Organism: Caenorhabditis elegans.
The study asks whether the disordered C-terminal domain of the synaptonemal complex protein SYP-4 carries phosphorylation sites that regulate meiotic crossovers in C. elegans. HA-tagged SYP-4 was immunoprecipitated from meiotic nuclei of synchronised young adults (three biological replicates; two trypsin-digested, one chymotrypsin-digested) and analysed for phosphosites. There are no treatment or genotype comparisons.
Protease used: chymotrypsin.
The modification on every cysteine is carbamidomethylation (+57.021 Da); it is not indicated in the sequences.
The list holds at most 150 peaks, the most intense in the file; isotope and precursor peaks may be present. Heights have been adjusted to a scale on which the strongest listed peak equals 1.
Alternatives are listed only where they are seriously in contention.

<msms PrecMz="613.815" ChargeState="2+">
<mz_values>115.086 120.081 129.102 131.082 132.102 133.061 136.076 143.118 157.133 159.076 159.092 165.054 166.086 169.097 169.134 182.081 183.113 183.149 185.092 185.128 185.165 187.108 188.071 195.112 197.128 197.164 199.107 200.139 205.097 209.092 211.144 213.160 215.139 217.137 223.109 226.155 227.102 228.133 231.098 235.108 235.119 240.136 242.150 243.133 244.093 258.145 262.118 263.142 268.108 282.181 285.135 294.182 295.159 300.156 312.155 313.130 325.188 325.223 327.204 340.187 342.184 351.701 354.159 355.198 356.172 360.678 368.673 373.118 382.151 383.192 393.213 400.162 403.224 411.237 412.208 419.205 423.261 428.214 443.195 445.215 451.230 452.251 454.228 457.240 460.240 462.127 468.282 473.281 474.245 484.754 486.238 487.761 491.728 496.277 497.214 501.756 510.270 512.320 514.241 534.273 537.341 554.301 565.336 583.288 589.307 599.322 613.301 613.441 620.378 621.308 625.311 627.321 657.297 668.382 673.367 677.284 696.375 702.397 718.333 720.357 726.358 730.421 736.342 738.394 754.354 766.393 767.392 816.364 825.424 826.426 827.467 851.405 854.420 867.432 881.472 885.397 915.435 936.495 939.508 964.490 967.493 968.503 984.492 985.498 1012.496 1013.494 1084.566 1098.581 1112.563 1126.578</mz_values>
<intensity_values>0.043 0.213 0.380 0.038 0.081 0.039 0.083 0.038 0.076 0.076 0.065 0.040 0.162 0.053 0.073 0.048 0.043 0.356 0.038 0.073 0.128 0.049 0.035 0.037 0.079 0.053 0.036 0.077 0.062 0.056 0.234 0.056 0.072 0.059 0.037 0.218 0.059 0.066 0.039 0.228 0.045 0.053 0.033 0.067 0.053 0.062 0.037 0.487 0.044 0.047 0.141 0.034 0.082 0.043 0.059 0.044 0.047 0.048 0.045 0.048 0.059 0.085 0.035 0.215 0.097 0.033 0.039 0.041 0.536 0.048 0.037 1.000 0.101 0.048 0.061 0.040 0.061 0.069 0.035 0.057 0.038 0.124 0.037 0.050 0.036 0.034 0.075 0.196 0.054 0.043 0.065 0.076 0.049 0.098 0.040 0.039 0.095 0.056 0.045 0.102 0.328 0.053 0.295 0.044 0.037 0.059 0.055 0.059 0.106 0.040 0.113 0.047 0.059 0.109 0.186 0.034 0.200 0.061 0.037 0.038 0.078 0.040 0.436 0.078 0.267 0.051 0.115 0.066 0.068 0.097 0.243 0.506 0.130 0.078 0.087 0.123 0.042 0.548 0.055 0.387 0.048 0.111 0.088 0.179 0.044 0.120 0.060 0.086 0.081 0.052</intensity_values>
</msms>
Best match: DFHPKEPIML 0.99
Elemental formula: C57H87N13O15S
Calculated mass: 1225.6165 Da
Explained intensity: 41%
Backbone bonds with an ion: 7 of 9
Protein match: U5 small nuclear ribonucleoprotein 40 kDa protein (snrp-40.1, Q19211)
Position in protein: 306-315
Species: Caenorhabditis elegans
Measured neutral mass: 1225.615 Da
Termini: one end was not made by the enzyme
Annotation: 120.081 (imm(F)), 132.102 (y1), 235.108 (a2), 263.142 (y2), 340.187 (internal-EPI), 342.184 (internal-PIM), 355.198 (internal-PKE), 368.673 (b6-H2O(2+)), 382.151 (b3-H2O), 400.162 (b3), 452.251 (internal-PKEP), 468.282 (internal-KEPI), 473.281 (y4), 497.214 (b4), 565.336 (internal-PKEPI), 625.311 (b5), 696.375 (internal-PKEPIM), 726.358 (a6), 730.421 (y6), 736.342 (b6-H2O), 754.354 (b6), 827.467 (y7), 851.405 (b7), 936.495 (a8), 964.490 (b8)